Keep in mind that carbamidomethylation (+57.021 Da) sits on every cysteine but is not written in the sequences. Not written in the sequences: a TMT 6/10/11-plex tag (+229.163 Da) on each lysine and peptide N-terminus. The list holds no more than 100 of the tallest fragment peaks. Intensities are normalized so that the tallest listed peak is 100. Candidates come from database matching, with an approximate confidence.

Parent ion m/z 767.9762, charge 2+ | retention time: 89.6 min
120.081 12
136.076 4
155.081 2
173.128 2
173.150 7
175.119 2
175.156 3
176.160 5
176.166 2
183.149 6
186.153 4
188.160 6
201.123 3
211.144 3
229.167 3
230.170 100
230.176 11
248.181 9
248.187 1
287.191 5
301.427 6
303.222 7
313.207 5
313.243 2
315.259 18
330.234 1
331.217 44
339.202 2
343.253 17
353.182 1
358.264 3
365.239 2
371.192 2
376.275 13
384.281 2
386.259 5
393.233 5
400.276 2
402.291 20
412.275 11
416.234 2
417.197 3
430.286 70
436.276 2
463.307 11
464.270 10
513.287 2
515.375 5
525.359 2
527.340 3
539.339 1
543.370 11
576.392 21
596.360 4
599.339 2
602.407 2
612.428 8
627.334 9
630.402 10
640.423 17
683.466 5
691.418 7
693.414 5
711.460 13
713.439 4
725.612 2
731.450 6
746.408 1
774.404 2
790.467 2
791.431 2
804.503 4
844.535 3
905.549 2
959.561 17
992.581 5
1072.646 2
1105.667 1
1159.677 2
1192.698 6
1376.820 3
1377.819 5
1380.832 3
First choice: ISLSTLDLSK (confident, 99%)
Mods: only the fixed ones
Calculated monoisotopic mass: 1533.9384 Da
Precursor mass error: -0.3 ppm
Backbone bonds with an ion: 9 of 9
Stretches of unproven order: none
Fragment matches: 230.170 tag ion, 430.286 b2, 576.392 y3, 402.291 a2, 315.259 a1, 959.561 b7, 343.253 b1, 376.275 y1, 463.307 y2, 543.370 b3, 412.275 b2-H2O, 630.402 b4, 691.418 y4, 1192.698 y9, 731.450 b5, 515.375 a3, 992.581 y7, 804.503 y5, 713.439 b5-H2O, 358.264 y1-H2O, 844.535 b6, 201.123 int(SL), 417.197 int(STLD), 905.549 y6, 173.128 int(SL-CO), 1072.646 b8, 525.359 b3-H2O, 602.407 a4, 1159.677 b9, 1105.667 y8

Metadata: Sample origin: Mus musculus. Sample details: run type: fraction series; material: hippocampus; time: 12 months of age; extract: RIPA-insoluble fraction (8 M urea, 2% SDS); tmt mix: wild type and N40K transgenic; fraction: 28. Protease used: trypsin. Instrument and fragmentation method: Q Exactive HF, HCD.